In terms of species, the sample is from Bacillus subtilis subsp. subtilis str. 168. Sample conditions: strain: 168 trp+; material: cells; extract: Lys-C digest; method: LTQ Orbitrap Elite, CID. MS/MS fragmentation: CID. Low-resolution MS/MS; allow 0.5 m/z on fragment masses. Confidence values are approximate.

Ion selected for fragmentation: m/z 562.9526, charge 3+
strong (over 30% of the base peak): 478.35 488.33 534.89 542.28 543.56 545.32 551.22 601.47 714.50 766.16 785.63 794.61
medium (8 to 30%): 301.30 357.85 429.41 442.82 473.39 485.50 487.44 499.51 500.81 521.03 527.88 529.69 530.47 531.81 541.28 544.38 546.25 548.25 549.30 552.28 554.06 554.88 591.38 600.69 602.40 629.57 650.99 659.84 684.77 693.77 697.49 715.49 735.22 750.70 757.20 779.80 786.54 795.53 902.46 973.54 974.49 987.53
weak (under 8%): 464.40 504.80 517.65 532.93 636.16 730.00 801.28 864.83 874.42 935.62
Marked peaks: y4 at 488.33; y5 +L at 601.47; y5²⁺ at 301.30; y6 +I at 714.50; y6²⁺ at 357.85; y7 +A at 785.63; y10²⁺ +YGT at 554.06; y11²⁺ +H(cam) at 650.99; y13²⁺ +DD at 766.16; y14²⁺ +G at 794.61; b7 at 801.28; b8 +T at 902.46; b9 +A at 973.54; b9²⁺ at 487.44; b11²⁺ +IL at 600.69; y6-NH3 at 697.49; b8-H2O²⁺ at 442.82; b9-H2O²⁺ at 478.35; b10-H2O²⁺ at 534.89; b11-H2O²⁺ at 591.38; a8 at 874.42; y5 13C at 602.40; y6 13C at 715.49; y7 13C at 786.54; b9 13C at 974.49
Leading candidate: VGDDH(cam)YGTAILNNLK
Probability: 60%
Other candidates: none
Measured neutral mass: 1685.836 Da